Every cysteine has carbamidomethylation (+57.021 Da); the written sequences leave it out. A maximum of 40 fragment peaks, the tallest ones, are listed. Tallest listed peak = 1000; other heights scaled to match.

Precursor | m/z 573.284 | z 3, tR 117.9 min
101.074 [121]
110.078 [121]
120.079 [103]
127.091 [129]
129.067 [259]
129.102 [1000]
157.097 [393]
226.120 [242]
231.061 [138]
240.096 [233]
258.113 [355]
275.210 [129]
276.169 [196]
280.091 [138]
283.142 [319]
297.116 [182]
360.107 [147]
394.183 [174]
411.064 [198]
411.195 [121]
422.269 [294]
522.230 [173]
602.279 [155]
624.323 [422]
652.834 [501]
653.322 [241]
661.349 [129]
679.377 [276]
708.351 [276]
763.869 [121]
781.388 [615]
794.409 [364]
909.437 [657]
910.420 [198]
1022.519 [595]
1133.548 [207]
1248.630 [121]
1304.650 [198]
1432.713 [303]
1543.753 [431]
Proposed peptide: GVEQGPQIDDEQFKK, confident
Formula: C74H116N20O27
Calculated monoisotopic mass: 1716.8319 Da
Explained intensity: 69%
Bonds covered: 10 of 14
What each peak is:
- 120.079: imm F
- 129.102: a2
- 157.097: b2
- 226.120: internal PQ
- 231.061: internal DD
- 275.210: y2
- 283.142: internal QGP
- 360.107: internal DDE
- 422.269: y3
- 624.323: y10^2
- 652.834: y11^2
- 679.377: y5
- 708.351: y12-17^2
- 781.388: y13^2
- 794.409: y6
- 909.437: y7
- 1022.519: y8
- 1133.548: y9-17
- 1304.650: y11
- 1432.713: y12
- 1543.753: y13-18

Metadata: Experimental condition: organism: Hordeum vulgare; strain: Golden Promise; material: embryo; extract: phosphopeptide enrichment (HAMMOC, titania). The proteins were cleaved with trypsin. Instrument | TripleTOF 5600.